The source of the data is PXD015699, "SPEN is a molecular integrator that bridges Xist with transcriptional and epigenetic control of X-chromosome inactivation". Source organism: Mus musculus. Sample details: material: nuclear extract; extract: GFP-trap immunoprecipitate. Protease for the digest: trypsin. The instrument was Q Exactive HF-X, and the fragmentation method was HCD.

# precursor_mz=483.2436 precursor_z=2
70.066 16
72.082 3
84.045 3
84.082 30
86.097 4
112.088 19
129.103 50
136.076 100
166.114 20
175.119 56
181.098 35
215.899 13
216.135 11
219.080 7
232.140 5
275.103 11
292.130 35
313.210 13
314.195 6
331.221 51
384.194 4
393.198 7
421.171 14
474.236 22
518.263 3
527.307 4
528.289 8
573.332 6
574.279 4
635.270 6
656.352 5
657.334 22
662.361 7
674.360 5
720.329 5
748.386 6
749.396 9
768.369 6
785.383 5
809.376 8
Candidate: YQEVDRR [confident]
Monoisotopic mass: 964.4726 Da
Error: +0.0 ppm
Organism: Mus musculus
Stretches of unproven order: Y1-Q2, V4-D5
Assignments:
70.066 16 [unassigned]
72.082 3 [Imm-V]
84.045 3 [Imm-E-H2O]
84.082 30 [unassigned]
86.097 4 [unassigned]
112.088 19 [Imm-R-NH3]
129.103 50 [unassigned]
136.076 100 [Imm-Y]
166.114 20 [unassigned]
175.119 56 [y1]
181.098 35 [unassigned]
215.899 13 [unassigned]
216.135 11 [unassigned]
219.080 7 [unassigned]
232.140 5 [unassigned]
275.103 11 [b2-NH3]
292.130 35 [b2]
313.210 13 [y2-H2O]
314.195 6 [y2-NH3]
331.221 51 [y2]
384.194 4 [unassigned]
393.198 7 [y6-NH3 2+]
421.171 14 [b3]
474.236 22 [precursor-H2O 2+]
518.263 3 [unassigned]
527.307 4 [y4-H2O]
528.289 8 [y4-NH3]
573.332 6 [unassigned]
574.279 4 [unassigned]
635.270 6 [b5]
656.352 5 [y5-H2O]
657.334 22 [y5-NH3]
662.361 7 [unassigned]
674.360 5 [y5]
720.329 5 [unassigned]
748.386 6 [unassigned]
749.396 9 [unassigned]
768.369 6 [unassigned]
785.383 5 [unassigned]
809.376 8 [unassigned]